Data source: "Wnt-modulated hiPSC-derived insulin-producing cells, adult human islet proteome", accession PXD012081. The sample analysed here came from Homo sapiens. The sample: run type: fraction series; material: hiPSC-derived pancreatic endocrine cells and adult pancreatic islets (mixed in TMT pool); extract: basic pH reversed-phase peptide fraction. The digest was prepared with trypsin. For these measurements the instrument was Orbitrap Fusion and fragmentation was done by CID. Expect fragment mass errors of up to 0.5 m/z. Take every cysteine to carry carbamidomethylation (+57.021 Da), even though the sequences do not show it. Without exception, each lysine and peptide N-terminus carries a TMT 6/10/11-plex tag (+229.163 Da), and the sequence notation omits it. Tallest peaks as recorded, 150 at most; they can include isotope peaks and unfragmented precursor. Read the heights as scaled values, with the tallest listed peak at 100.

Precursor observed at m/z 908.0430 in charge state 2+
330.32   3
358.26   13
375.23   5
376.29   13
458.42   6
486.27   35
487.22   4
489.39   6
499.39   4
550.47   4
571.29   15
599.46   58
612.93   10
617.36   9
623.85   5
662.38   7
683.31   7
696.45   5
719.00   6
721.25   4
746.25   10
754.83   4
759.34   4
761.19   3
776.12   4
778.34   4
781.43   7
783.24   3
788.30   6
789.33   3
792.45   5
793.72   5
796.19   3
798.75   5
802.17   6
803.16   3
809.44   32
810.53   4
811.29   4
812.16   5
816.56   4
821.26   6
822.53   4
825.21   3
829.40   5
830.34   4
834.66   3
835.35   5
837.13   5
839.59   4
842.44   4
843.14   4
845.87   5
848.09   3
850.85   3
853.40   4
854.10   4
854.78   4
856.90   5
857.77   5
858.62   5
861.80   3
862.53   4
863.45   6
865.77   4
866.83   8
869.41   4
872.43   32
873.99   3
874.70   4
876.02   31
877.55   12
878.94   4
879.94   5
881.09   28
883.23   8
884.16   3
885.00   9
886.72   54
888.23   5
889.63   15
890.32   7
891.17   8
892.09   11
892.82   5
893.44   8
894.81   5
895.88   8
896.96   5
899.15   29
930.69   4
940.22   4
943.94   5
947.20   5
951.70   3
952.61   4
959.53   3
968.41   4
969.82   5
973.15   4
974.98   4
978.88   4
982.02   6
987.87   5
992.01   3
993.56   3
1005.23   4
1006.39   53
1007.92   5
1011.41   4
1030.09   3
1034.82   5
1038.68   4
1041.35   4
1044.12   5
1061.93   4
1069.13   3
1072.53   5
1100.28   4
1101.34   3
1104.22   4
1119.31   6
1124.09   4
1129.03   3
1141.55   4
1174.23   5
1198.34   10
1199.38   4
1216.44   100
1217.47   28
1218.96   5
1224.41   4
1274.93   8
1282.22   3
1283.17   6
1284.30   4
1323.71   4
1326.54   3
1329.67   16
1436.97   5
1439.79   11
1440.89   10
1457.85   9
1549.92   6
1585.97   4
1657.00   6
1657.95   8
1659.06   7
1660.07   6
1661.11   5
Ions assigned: 376.29 y1, 489.39 y2, 617.36 y3, 746.25 y4, 1006.39 y6, 1216.44 y8, 1329.67 y9, 1457.85 y10, 358.26 b1, 486.27 b2, 696.45 b4, 809.44 b5, 1439.79 b10, 792.45 b5-NH3, 889.63 b6-NH3, 571.29 a3, 599.46 b3 or y3-H2O, 899.15 p-H2O²⁺, 487.22 b2 isotope, 810.53 b5 isotope, 1217.47 y8 isotope, 1440.89 b10 isotope
Peptide candidates:
1) QQLPLPYEQLK (prob. 0.99)
PTMs: only the fixed ones
Elemental formula: C79[13C]8H141N17[15N]2O22
Theoretical neutral mass: 1814.0708 Da
Error: +0.4 ppm
Share of listed intensity explained: 39%
Bonds covered: 9 of 10
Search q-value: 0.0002
From protein: MAD2L1-binding protein (MAD2L1BP, Q15013)
Taxon: Homo sapiens
Neutral mass: 1814.071 Da